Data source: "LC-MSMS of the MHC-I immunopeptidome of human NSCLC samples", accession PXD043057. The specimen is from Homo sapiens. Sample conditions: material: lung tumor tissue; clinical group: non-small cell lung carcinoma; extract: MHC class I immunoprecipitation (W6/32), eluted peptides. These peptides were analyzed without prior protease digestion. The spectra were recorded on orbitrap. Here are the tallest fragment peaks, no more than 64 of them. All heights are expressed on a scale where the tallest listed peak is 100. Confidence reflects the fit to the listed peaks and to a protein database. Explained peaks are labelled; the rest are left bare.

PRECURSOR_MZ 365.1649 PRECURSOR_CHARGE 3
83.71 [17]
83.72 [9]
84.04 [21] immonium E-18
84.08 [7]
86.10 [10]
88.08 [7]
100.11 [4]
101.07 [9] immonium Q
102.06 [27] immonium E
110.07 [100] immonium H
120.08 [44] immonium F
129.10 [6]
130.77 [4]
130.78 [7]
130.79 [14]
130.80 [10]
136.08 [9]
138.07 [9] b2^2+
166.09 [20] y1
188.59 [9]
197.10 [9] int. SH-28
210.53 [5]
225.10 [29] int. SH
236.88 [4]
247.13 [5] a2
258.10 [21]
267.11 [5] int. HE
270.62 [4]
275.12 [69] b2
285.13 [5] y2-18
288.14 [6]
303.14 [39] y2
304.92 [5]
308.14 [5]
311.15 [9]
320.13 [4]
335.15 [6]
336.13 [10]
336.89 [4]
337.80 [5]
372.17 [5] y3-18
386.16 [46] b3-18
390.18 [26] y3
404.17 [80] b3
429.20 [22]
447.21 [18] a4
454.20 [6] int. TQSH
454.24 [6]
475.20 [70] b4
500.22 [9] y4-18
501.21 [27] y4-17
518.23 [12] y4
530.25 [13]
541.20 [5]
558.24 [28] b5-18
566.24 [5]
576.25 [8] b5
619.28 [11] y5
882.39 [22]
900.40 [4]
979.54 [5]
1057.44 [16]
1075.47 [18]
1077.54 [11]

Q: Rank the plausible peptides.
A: HHEATQSHF, 99%

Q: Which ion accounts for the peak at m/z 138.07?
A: The signal at m/z 138.07 is annotated b2^2+: the first 2 residues (HH), charge 2+.

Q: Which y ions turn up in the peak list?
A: y1, y2, y3, y4 and y5.

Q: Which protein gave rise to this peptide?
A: Zinc finger protein with KRAB and SCAN domains 1 (ZKSCAN1, P17029), residues 172 to 180.

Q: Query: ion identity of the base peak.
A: At m/z 110.07 the ion is immonium H, which denotes the immonium ion of histidine.